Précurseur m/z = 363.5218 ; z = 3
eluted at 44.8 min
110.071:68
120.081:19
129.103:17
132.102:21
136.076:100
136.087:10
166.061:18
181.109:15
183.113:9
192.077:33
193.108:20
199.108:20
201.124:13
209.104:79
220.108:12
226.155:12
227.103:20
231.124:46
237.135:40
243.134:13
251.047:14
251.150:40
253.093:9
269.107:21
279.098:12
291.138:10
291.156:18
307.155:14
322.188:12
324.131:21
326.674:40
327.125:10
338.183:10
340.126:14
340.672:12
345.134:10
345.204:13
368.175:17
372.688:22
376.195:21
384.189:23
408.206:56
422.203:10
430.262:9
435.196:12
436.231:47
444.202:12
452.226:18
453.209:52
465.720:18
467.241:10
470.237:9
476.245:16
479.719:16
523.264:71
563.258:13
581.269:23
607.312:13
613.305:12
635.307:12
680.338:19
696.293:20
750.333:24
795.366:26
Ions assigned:
- y2 +RF, 322.188
- y3 +N, 436.231
- y4 +S, 523.264
- y6²⁺ +DI, 376.195
- b2 +LH, 251.150
- b3 +S, 338.183
- b4 +D, 453.209
- b7²⁺ +ISN, 384.189
- y8-NH3²⁺, 479.719
- b4-H2O, 435.196
- int. HSD, 340.126
- imm(H), 110.071
- imm(F), 120.081
Best match: LHSDISNRF
Estimated probability: 99%
Bonds covered: 6 of 8 | Protein: Transcriptional activator MN1 (MN1, Q10571) | Species: Homo sapiens
Probable co-eluting peptide: AHDKEVYDI (3+), giving y1 132.102, b2 209.104, b3 324.131, b4 452.226, b5 581.269, b6 680.338

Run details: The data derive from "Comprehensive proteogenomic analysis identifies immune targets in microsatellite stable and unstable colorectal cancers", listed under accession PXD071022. Sample organism: Homo sapiens. The sample: material: primary tumor tissue (colon); clinical group: colorectal adenocarcinoma; extract: HLA class I peptides (W6/32 immunoprecipitation). Enzyme: none (no digestion step). Instrument = Orbitrap Ascend.